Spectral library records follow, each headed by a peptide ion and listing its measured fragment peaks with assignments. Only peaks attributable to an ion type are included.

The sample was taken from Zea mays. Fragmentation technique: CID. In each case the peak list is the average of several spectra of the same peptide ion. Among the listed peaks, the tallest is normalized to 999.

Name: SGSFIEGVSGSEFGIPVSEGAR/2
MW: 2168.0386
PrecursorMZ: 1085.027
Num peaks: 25
303.168 39 y3
361.149 76 b4-H2O
474.223 25 b5-H2O
492.239 67 b5
519.244 149 y5
520.240 44 y5 13C
618.310 16 y6
621.281 108 b6
660.287 52 b7-H2O
678.297 79 b7
715.362 999 y7
759.358 79 b8-H2O
828.452 66 y8
846.385 48 b9-H2O
864.400 102 b9
885.463 160 y9
921.420 31 b10
1032.536 162 y10
1076.505 76 prec-NH3 2+
1161.567 32 y11
1284.554 58 b13
1305.630 43 y13
1306.612 42 y13 13C
1392.672 102 y14
1454.658 91 b15
Estimated confidence: very strong

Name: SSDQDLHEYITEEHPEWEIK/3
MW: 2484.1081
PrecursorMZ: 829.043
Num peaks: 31
260.192 223 y2
469.733 158 y7 2+
533.175 226 b5
534.252 130 y8 2+
542.216 118 int(PEWE)
575.310 131 y4
646.260 161 b6
649.297 168 y10 2+
732.670 139 y17 3+
771.011 178 y18 3+
783.315 193 b7
787.369 122 y12 2+
800.021 111 y19 3+
801.403 999 y6
823.029 269 prec-H2O 3+
823.362 512 prec-NH3 3+
842.846 438 b14 2+
851.890 164 y13 2+
912.357 169 b8
920.420 324 y14 2+
938.462 206 y7
976.962 143 y15 2+
1034.472 148 y16 2+
1034.973 209 y16 2+ 13C
1048.927 103 b17 2+
1067.504 87 y8
1075.420 147 b9
1113.452 462 b18 2+
1156.010 96 y18 2+
1169.994 224 b19 2+
1188.501 91 b10
Estimated confidence: very strong

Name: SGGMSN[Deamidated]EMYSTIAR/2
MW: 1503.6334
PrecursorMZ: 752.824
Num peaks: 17
246.151 126 y2
333.115 171 b4
420.147 181 b5
460.279 260 y4
547.311 776 y5
646.203 276 b7-H2O
664.224 293 b7
710.372 999 y6
743.814 221 prec-H2O 2+
744.315 404 prec-NH3 2+
795.263 188 b8
841.412 880 y7
970.452 359 y8
971.456 421 y8 13C
1085.490 612 y9
1154.506 109 y10-H2O
1172.519 738 y10
Estimated confidence: very strong

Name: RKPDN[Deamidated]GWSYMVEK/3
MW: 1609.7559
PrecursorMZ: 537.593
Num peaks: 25
276.148 107 y2
297.650 141 b5-H2O 2+
306.655 372 b5 2+
375.222 123 y3
382.131 102 int(SYM)
428.200 106 b7 2+
463.202 150 b8-NH3 2+
471.715 155 b8 2+
497.274 297 b4
506.256 221 y4
523.213 89 int(YMVE)
531.577 264 prec-H2O 3+
594.284 59 b5-H2O
612.299 262 b5
618.765 222 b10 2+
641.326 104 a6
668.301 126 b11 2+
669.319 858 b6
738.340 78 y6-H2O
756.346 999 y6
855.399 98 b7
924.408 139 b8-H2O
942.427 195 b8
999.447 497 y8
1105.498 108 b9
Estimated confidence: very strong